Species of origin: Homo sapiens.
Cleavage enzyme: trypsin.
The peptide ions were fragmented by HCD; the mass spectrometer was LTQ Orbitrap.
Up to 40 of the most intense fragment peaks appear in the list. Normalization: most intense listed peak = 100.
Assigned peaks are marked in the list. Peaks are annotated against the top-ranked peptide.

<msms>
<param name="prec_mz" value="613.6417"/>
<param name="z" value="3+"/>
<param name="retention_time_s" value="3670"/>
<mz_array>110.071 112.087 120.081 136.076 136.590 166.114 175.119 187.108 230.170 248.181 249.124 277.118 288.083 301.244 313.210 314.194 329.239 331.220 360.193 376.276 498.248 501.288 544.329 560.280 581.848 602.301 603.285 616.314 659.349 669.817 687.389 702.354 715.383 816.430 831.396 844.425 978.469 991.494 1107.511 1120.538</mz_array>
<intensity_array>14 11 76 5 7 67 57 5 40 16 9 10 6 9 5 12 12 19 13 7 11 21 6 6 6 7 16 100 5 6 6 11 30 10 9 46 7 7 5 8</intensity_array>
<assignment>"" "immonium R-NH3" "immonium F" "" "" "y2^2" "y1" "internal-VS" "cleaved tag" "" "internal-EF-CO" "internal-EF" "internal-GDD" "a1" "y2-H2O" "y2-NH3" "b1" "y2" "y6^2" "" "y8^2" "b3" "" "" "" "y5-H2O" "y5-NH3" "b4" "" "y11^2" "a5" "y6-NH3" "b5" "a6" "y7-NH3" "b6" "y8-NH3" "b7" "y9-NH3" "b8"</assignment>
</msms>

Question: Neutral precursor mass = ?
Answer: 1837.903 Da; that is (m/z − 1.00728) times 3.

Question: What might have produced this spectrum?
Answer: [TMT6plex]-VGDDVEFEVSSDRR
ID confidence: firm, 99%

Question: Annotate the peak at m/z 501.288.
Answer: That peak, m/z 501.288, is b3: the first 3 residues (VGD), charge 1+.

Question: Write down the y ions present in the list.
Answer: y1, y2, y6, y8 and y11.

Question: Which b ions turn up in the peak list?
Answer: b1, b3, b4, b5, b6, b7 and b8.